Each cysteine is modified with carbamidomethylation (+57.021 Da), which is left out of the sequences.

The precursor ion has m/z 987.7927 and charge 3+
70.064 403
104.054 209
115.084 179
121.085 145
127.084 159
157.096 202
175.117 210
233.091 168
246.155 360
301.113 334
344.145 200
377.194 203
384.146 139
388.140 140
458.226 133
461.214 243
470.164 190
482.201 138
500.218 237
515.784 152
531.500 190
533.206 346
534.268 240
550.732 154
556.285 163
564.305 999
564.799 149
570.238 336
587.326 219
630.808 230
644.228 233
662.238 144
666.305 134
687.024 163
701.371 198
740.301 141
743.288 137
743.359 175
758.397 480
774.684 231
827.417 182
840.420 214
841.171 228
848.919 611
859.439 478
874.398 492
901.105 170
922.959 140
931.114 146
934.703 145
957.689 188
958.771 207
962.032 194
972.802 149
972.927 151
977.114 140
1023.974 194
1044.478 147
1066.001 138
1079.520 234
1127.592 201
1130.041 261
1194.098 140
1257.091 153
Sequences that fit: {"GNEMTEVIEDFPELDDPK(+43.01)TGNPLMAR": "good, 90%"}
Molecular formula: C125H197N33O46S2
Precursor error: +1.0 ppm
Cleavages seen: 14 of 25
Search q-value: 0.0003
From protein: A-type ATP synthase subunit A (atpA, I3R1D1)
Position in protein: 269-294
Species: Haloferax mediterranei
Measured neutral mass: 2960.356 Da
What each peak is: [(175.12, "y1"), (246.16, "y2"), (377.19, "y3"), (587.33, "y5"), (701.37, "y6"), (758.40, "y7"), (859.44, "y8"), (515.78, "y9++"), (1127.59, "y10"), (564.31, "y10++"), (848.92, "y15++"), (1044.48, "y18++"), (301.11, "b3"), (533.21, "b5"), (662.24, "b6"), (874.40, "b8"), (840.42, "y15-NH3++"), (1257.09, "y22-NH3++"), (644.23, "b6-H2O"), (743.29, "b7-H2O"), (344.15, "internal LDD"), (570.24, "internal PELDD"), (70.06, "P immonium"), (104.05, "M immonium")]

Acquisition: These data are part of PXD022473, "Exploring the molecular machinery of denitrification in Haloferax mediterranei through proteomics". The sample under study is from Haloferax mediterranei ATCC 33500. Experimental condition: strain: R-4 (ATCC 33500); material: membrane fraction (detergent micelles); genotype: wild type; treatment: anaerobic with 50 mM nitrate (denitrifying); time: 6 days anaerobic incubation; medium: 20% salt water with 0.5% yeast extract; extract: Triton X-100 solubilised membrane proteins; method: reversed-phase peptide LC, positive ESI QTOF, Auto MS/MS. Digestion was done with trypsin. The technique used to fragment the peptides was CID.